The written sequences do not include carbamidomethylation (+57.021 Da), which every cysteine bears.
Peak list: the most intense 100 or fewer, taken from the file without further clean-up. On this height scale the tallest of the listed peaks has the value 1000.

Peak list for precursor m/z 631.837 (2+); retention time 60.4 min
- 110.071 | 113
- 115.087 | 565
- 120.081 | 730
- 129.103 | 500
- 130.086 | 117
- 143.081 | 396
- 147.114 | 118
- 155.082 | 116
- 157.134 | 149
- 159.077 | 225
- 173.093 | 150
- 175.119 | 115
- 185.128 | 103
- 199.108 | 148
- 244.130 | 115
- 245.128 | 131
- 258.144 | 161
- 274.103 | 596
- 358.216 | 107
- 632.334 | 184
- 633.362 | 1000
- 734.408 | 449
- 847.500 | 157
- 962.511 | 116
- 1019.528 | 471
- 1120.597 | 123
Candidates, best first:
#1 AATGDLTPFIEK | 0.99
Cleavages seen: 6 of 11
Order not fixed by the main ion series: T7-E11
Assigned peaks:
120.081,immonium F
274.103,internal TGD
115.087,a2
129.103,y1-H2O
1019.528,y9
734.408,y6
143.081,b2
159.077,internal TG
258.144,y2-H2O
847.500,y7
173.093,internal AT
199.108,internal TP
245.128,internal PF
1120.597,y10
147.114,y1
130.086,y1-NH3
155.082,internal AT-H2O
962.511,y8
244.130,b3
358.216,internal PFI

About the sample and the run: Origin (species): Microbacterium sp. Recorded for this sample: strain: HG3. The peptides come from proteins digested with trypsin. Spectra were acquired on Q Exactive HF.